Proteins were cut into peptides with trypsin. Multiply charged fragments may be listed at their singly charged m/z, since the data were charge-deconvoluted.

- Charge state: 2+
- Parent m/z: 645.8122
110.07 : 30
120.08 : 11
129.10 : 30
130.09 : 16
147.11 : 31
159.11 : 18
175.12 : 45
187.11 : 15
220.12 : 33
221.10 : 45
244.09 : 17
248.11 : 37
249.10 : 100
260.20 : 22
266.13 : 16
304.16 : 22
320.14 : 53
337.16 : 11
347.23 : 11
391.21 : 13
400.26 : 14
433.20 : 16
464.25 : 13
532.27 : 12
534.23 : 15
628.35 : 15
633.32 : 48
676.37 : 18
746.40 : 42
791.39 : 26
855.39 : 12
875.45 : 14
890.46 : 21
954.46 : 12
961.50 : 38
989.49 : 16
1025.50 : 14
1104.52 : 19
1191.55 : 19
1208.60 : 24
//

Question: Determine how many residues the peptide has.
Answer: Peptide length = 11 residues.

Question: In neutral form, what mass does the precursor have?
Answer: It is 1289.610 Da, since (m/z − 1.00728) × 2 gives that value.

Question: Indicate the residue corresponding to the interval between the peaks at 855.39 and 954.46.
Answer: The separation is 99.07, consistent with valine (V) at residue mass 99.07.

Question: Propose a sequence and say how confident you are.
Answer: QHAVDFEGM[Oxidation]LK
Estimated probability: 95%
Could also be: QHAVDYEGMLK (confidence 5%)
Different peptides fit this precursor.

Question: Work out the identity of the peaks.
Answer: imm(H) = 110.07, imm(F) = 120.08, y1-H2O = 129.10, y1-NH3 = 130.09, y1 = 147.11, b2-H2O = 248.11, b2-NH3 = 249.10, y2 = 260.20, b2 = 266.13, b3-NH3 = 320.14, b3 = 337.16, y4-CH4SO = 400.26, internal-AVDF = 433.20, y4 = 464.25, b5-NH3 = 534.23, y6-CH4SO = 676.37, y7-CH4SO = 791.39, y7 = 855.39, y8-CH4SO = 890.46, y8 = 954.46, y9-CH4SO = 961.50, y9 = 1025.50

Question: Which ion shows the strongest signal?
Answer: m/z 249.10 is identified as b2-NH3, representing the first 2 residues (QH), charge 1+ after loss of ammonia.